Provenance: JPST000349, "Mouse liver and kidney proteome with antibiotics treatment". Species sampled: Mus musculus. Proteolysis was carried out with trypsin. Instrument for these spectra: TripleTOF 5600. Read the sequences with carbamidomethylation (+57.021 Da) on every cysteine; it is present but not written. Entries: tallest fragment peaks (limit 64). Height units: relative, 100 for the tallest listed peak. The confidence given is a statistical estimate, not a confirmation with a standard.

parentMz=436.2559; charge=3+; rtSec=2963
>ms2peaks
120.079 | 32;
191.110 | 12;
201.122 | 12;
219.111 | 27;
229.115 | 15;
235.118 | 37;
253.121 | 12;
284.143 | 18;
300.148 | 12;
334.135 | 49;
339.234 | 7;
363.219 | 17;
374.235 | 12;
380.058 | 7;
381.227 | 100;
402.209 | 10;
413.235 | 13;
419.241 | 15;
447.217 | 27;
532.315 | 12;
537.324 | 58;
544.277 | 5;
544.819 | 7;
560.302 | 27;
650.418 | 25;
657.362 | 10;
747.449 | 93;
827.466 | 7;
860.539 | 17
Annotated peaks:
381.227  y3+
537.324  y5+
747.449  y7+
374.235  y7++
860.539  y8+
544.819  y10++
219.111  b2+
334.135  b3+
447.217  b4+
560.302  b5+
657.362  b6+
827.466  b8+
532.315  a5+
235.118  int PH
120.079  imm F
ID: FADILPLGVPHK (confidence 0.99)
Modifications: none
Theoretical neutral mass: 1305.7445 Da
Precursor error: +1.0 ppm
Explained intensity: 74%
Bonds covered: 8 of 11
Protein: Cytochrome P450 (Cyp2d22, Q9JKY7)
Position in protein: 369-380
Measured neutral mass: 1305.746 Da
Residues whose order the peaks leave open: F1-A2, P10-K12